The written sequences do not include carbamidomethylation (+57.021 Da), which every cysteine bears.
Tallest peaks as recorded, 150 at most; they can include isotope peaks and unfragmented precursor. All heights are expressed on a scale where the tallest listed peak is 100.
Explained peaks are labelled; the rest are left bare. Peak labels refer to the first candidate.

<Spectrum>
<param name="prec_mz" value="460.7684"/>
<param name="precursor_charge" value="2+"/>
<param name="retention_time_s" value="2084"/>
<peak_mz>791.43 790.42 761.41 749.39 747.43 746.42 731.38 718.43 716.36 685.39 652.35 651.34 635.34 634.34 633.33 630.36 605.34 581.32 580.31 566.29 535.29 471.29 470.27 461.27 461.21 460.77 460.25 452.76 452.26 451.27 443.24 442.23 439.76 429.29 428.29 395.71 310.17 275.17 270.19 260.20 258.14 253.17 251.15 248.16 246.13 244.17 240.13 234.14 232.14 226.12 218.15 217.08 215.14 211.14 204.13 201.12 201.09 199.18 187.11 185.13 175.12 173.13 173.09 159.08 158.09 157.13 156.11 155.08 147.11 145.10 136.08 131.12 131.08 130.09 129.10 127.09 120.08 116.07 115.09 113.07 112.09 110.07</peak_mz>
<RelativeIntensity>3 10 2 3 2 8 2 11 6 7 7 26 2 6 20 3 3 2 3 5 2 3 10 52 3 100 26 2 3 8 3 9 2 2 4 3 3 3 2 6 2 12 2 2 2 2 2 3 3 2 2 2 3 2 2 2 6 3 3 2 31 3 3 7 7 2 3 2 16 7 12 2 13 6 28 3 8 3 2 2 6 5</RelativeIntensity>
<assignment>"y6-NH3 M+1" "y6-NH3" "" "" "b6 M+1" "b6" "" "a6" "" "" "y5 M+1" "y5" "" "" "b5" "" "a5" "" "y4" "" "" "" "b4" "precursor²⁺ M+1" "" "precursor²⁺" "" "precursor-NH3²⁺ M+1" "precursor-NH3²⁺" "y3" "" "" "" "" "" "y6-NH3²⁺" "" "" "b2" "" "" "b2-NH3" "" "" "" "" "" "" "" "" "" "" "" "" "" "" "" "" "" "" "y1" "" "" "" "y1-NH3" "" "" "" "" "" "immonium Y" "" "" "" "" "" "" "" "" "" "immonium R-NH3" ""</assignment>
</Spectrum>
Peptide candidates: {"LRAEYLR": "99%"}
Molecular formula: C41H69N13O11
Source protein: 16 kDa subunit of oxygen evolving system of photosystem II (PsbQ, Q672Q6)
Residues: 161-167

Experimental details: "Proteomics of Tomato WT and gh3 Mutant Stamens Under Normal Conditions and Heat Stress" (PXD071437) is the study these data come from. Species: Solanum lycopersicum. Conditions of this sample: strain: Micro-Tom; material: stamens from 10 mm floral buds. Protease used: trypsin. Instrument for these spectra: Q Exactive.